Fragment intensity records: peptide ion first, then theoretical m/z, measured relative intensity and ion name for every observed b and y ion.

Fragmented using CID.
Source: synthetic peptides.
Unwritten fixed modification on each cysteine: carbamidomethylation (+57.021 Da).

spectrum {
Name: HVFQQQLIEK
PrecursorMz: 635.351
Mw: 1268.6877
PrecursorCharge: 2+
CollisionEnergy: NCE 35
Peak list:
237.135 26 b2
276.155 6 y2
320.664 1 b5^2
384.203 5 b3
384.693 5 b6^2
389.239 5 y3
441.235 4 b7^2
443.753 1 y7^2
497.777 1 b8^2
502.324 4 y4
512.262 4 b4
517.287 1 y8^2
562.298 1 b9^2
566.822 2 y9^2
630.382 1 y5
640.320 1 b5
758.441 7 y6
768.379 6 b6
881.463 12 b7
886.499 12 y7
994.547 16 b8
1033.568 100 y8
1123.589 9 b9
1132.636 11 y9
}

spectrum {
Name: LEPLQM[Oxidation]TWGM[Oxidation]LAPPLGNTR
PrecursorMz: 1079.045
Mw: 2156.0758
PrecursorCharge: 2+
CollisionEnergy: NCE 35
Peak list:
340.187 1 b3
390.210 1 y3
447.231 4 y4
453.271 1 b4
543.292 1 y10^2
560.315 1 y5
581.329 1 b5
657.368 3 y6
715.366 1 y13^2
728.365 1 b6
754.421 100 y7
825.458 9 y8
829.412 1 b7
852.913 1 y15^2
909.456 1 y16^2
938.542 3 y9
957.982 44 y17^2
1015.492 7 b8
1022.503 1 y18^2
1085.577 1 y10
1142.599 7 y11
1219.549 2 b10
1328.678 2 y12
1332.633 5 b11
1403.670 56 b12
1429.726 2 y13
1500.723 1 b13
1576.761 2 y14
1597.775 1 b14
1704.820 1 y15
1710.859 3 b15
1767.881 1 b16
1817.904 1 y16
1881.924 1 b17
1914.956 1 y17
1982.971 1 b18
}

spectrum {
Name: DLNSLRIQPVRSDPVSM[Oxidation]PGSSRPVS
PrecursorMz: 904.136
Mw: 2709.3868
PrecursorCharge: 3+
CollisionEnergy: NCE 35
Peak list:
273.156 1 y5^2
302.171 1 y3
316.672 1 y6^2
343.161 1 b3
345.182 1 y7^2
350.193 1 b6^2
393.709 1 y8^2
406.735 1 b7^2
430.193 1 b4
458.272 1 y4
467.227 1 y9^2
470.764 1 b8^2
510.743 1 y10^2
519.291 1 b9^2
543.277 1 b5
545.304 1 y5
568.825 1 b10^2
608.803 1 y12^2
632.336 1 y6
689.358 1 y7
699.378 3 b6
709.833 1 y14^2
747.905 100 b13^2
786.410 6 y8
787.883 3 y15^2
796.431 2 b14^2
812.462 1 b7
837.417 1 y16^2
889.481 1 b16^2
933.446 1 y9
940.521 4 b8
949.973 1 y18^2
962.999 1 b17^2
1006.515 1 y19^2
1011.525 1 b18^2
1020.478 2 y10
1037.574 1 b9
1040.036 1 b19^2
1083.552 1 b20^2
1084.566 1 y20^2
1119.546 1 y11
1136.642 2 b10
1184.624 1 y22^2
1216.599 37 y12
1241.645 1 y23^2
1253.645 1 b23^2
1292.743 1 b11
1331.626 1 y13
1379.775 1 b12
1418.658 1 y14
1494.802 1 b13
1574.759 1 y15
1591.855 1 b14
1673.828 1 y16
1690.923 1 b15
1770.880 1 y17
}